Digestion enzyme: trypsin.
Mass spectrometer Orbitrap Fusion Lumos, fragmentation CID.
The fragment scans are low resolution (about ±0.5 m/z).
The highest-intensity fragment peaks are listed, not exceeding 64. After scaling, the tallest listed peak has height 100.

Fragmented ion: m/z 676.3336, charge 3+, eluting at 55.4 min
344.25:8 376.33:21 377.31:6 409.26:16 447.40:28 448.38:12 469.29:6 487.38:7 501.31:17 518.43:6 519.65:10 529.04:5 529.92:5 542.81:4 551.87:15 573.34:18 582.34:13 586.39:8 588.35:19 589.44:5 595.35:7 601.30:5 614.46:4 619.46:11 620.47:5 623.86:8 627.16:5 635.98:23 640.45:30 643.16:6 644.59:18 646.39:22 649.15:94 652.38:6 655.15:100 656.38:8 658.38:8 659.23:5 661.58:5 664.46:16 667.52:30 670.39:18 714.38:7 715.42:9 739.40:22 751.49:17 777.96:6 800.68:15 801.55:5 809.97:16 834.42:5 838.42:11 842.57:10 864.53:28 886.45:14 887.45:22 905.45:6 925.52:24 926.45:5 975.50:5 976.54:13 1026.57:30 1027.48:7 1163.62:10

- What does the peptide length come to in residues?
  Length: 15 residues.

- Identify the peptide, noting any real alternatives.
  {"[TMT6plex]-NPM[Oxidation]YIHTSVSQDFSR": "confident, 99%"}

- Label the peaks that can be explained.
  344.25 b1 | 409.26 y3 | 501.31 b6^2+ | 542.81 b7-H2O^2+ | 551.87 b7^2+ | 573.34 y10-H2O^2+ | 582.34 y10^2+ | 586.39 b8-H2O^2+ | 588.35 b3 | 589.44 b3 isotope | 595.35 b8^2+ | 635.98 b9-H2O^2+ | 652.38 y5 | 670.39 parent-H2O^3+ | 739.40 y6 | 751.49 b4 | 809.97 b12^2+ | 838.42 y7 | 842.57 y14^2+ | 864.53 b5 | 925.52 y8 | 926.45 y8 isotope | 1026.57 y9 | 1027.48 y9 isotope | 1163.62 y10

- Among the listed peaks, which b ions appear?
  b1, b3, b4, b5, b6, b7, b8 and b12.

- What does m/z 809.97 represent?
  m/z 809.97 corresponds to b12^2+, i.e. the first 12 residues (NPMYIHTSVSQD), charge 2+.